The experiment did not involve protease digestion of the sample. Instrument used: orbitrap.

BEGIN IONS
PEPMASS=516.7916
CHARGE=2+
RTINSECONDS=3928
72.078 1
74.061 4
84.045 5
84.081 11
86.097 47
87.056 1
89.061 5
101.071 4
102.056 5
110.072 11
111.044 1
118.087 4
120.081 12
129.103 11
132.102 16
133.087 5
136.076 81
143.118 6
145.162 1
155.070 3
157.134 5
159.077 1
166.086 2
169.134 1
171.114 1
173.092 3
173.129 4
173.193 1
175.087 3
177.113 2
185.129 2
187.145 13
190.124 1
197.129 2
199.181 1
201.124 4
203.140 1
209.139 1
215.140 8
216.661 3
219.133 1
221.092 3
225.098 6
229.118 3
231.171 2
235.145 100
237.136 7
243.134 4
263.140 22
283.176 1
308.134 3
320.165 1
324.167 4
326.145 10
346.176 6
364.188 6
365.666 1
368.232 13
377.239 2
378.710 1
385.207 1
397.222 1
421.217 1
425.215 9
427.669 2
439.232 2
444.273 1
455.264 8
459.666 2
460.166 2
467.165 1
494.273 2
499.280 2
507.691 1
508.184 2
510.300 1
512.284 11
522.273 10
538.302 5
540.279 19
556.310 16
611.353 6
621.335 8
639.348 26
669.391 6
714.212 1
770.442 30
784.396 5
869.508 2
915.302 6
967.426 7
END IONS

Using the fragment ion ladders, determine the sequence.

With m/z 516.7916 and charge 2+, the precursor has a neutral mass of 1031.569 Da.

y ions: C-terminus first, starting mass water plus a proton (19.018):
y1 132.102: +113.084 = L/I
y2 231.171: +99.069 = V
y3 368.232: +137.061 = H
y4 455.264: +87.032 = S
y5 556.310: +101.046 = T
y6 669.391: +113.081 = L/I
y7 770.442: +101.051 = T
y8 869.508: +99.066 = V
From the last y ion up to MH+: 163.07 = Y

b series (read from the N-terminus; start 1.007, a proton):
b2 263.140: +262.133 = a gap that could be V + Y
b3 364.188: +101.048 = T

The match is YVTITSHVL (calculated mass 1031.565 Da). These steps cannot tell L from I.

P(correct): 99%
Assigned peaks:
ion	m/z
y1	132.102
y2	231.171
y3	368.232
y4	455.264
y5	556.310
y6	669.391
y7	770.442
y8	869.508
b2	263.140
b3	364.188
y5-H2O	538.302
b3-H2O	346.176
b7-H2O	784.396
a2	235.145
int VT-CO	173.129
int TI-CO	187.145
int TI-H2O	197.129
int VT	201.124
int HV-CO	209.139
int TI	215.140
int SH	225.098
int HV	237.136
int TSH-H2O	308.134
int SHV	324.167
int TSH	326.145
int TSHV	425.215
int ITSH	439.232
Imm-T	74.061
Imm-L/I	86.097
Imm-H	110.072
Imm-Y	136.076